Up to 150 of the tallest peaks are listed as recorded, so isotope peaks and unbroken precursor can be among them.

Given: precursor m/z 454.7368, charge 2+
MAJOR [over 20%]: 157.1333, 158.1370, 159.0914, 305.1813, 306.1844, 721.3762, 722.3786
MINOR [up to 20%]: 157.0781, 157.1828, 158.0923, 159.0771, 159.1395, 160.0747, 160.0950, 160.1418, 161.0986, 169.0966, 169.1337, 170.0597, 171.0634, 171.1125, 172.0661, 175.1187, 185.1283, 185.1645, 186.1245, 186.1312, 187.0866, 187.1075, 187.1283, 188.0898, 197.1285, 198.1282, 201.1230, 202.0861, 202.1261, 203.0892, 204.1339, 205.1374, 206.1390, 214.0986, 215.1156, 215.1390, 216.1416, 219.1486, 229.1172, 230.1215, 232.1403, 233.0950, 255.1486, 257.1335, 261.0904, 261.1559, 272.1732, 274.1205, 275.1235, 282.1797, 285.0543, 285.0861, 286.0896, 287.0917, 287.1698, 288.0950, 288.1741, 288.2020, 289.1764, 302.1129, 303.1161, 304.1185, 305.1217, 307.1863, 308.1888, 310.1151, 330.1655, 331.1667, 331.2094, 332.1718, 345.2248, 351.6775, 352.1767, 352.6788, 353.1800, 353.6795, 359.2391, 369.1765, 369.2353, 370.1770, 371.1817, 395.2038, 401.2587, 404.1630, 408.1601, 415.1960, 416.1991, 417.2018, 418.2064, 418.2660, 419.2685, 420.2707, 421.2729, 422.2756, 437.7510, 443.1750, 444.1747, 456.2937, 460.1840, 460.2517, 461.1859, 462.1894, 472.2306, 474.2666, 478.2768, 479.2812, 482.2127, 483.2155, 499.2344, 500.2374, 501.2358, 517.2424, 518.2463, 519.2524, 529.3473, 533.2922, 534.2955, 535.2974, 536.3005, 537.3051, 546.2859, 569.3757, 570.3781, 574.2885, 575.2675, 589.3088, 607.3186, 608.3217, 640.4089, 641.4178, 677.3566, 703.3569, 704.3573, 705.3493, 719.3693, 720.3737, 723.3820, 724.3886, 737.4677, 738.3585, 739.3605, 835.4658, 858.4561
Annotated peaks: 175.1187 y1 +R | 232.1403 y2 +G | 331.2094 y3 +V | 478.2768 y4 +F | 607.3186 y5 +E | 738.3585 y6 +M | 171.1125 b2 +GL | 158.0923 y1-17 | 215.1156 y2-17 | 589.3088 y5-18 | 479.2812 y4 M+1 | 608.3217 y5 M+1 | 739.3605 y6 M+1
Proposed peptides:
  GLMEFVGR, 0.90
Theoretical neutral mass: 907.4586 Da
Precursor error: +0.5 ppm
Matched intensity: 6%
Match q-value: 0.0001
Species: Ruegeria pomeroyi

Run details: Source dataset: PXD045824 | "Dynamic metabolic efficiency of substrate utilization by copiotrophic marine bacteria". Species in the dataset: Alteromonas macleodii and Ruegeria pomeroyi DSS-3. Recorded for this sample: strain: DSS-3; material: cells; medium: acetate. The proteins had been digested by trypsin. Source instrument: Orbitrap Fusion.